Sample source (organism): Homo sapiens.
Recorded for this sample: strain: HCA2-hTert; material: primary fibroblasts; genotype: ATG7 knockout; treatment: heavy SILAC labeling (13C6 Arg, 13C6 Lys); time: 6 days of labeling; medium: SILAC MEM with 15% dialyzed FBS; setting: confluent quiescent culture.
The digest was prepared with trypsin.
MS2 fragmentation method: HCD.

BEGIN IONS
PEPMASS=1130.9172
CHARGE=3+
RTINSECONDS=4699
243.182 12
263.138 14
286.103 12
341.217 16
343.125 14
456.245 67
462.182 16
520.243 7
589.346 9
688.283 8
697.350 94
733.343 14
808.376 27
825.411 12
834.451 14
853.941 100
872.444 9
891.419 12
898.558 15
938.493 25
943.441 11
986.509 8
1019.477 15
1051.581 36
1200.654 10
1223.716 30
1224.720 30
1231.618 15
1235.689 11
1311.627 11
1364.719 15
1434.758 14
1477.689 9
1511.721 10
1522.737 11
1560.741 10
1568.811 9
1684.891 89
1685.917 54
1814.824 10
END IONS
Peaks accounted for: y7 at 697.350 | y4 at 456.245 | y10 at 1051.581 | y8-17 at 808.376 | y9 at 938.493 | b3 at 341.217 | y13 at 1364.719 | b11 at 1231.618 | y5-18(2+) at 263.138 | y8 at 825.411 | y12 at 1235.689 | b13 at 1522.737 | b8-17 at 872.444
Peptide call: VLQPPPEQENVQYAGLDFEAILLQPGSPPDK via the M+1 peak
ID confidence: 0.90
Not ruled out: -
Modified residues: none
Elemental formula: C154H237N37O49
Monoisotopic mass: 3388.7191 Da
Backbone bonds with an ion: 10 of 30
Protein match: Acylamino-acid-releasing enzyme (APEH, P13798)
Species: Homo sapiens
Order not fixed by the main ion series: V1-Q3, P4-V11, Q12-Y13, A14-F18, A20-I21, P25-S27, P28-K31